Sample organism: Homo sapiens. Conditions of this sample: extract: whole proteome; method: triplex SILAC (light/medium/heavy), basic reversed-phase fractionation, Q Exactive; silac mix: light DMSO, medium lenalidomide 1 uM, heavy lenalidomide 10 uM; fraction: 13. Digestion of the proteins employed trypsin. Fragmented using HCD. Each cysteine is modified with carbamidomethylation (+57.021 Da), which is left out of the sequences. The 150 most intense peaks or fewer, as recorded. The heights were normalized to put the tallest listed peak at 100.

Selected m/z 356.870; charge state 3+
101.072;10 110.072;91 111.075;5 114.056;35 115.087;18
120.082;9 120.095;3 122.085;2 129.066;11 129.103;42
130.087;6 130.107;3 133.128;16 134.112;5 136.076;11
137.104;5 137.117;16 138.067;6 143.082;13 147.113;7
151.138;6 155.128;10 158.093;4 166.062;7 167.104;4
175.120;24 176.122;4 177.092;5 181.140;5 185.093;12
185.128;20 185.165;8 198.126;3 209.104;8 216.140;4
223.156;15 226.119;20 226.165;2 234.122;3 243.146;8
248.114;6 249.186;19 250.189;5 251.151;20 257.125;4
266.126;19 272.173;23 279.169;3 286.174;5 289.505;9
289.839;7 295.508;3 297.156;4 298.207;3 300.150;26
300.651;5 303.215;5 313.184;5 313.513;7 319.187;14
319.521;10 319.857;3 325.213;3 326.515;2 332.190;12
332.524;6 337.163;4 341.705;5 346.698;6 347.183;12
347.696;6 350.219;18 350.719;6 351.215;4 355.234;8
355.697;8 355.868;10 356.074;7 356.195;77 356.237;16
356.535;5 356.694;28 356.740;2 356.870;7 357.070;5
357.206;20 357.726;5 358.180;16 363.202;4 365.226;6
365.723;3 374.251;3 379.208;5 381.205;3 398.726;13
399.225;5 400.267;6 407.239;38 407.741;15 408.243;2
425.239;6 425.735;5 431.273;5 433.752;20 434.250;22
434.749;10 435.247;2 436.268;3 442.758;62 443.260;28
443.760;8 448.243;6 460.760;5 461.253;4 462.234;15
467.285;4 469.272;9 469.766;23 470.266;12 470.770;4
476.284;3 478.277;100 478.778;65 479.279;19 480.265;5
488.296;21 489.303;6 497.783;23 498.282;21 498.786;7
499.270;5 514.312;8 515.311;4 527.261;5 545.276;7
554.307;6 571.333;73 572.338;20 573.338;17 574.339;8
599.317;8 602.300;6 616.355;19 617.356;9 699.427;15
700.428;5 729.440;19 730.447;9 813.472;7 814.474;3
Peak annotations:
m/z 175.120: y(1) +R
m/z 272.173: y(2) +P
m/z 400.267: y(3) +K
m/z 514.312: y(4) +N
m/z 571.333: y(5) +G
m/z 286.174: y(5)^2+
m/z 699.427: y(6) +K
m/z 350.219: y(6)^2+
m/z 813.472: y(7) +N
m/z 407.239: y(7)^2+
m/z 442.758: y(8)^2+ +A
m/z 295.508: y(8)^3+
m/z 478.277: y(9)^2+ +A
m/z 319.187: y(9)^3+
m/z 114.056: b(1) +(+42.01)-A
m/z 185.093: b(2) +A
m/z 158.093: y(1)-NH3
m/z 554.307: y(5)-NH3
m/z 341.705: y(6)-NH3^2+
m/z 398.726: y(7)-NH3^2+
m/z 434.250: y(8)-NH3^2+
m/z 469.766: y(9)-NH3^2+
m/z 356.870: p^3+
m/z 257.125: AAN internal
m/z 176.122: y(1) M+1
m/z 319.521: y(9)^3+ M+1
m/z 319.857: y(9)^3+ M+2
m/z 350.719: y(6)^2+ M+1
m/z 399.225: y(7)-NH3^2+ M+1
m/z 407.741: y(7)^2+ M+1
m/z 408.243: y(7)^2+ M+2
m/z 434.749: y(8)-NH3^2+ M+1
m/z 435.247: y(8)-NH3^2+ M+2
m/z 443.260: y(8)^2+ M+1
m/z 443.760: y(8)^2+ M+2
m/z 470.266: y(9)-NH3^2+ M+1
m/z 470.770: y(9)-NH3^2+ M+2
m/z 478.778: y(9)^2+ M+1
m/z 479.279: y(9)^2+ M+2
m/z 572.338: y(5) M+1
m/z 700.428: y(6) M+1
m/z 814.474: y(7) M+1
Leading candidate: (+42.01)-AAANKGNKPR
Assignment confidence: 99%
Alternative assignments: n/a
Elemental formula: C44H77N17O14
Bonds covered: 9 of 9
Source protein: Adipose-secreted signaling protein (ADISSP, Q9GZN8)
Location: 2-11
Organism: Homo sapiens
Precursor neutral mass: 1067.588 Da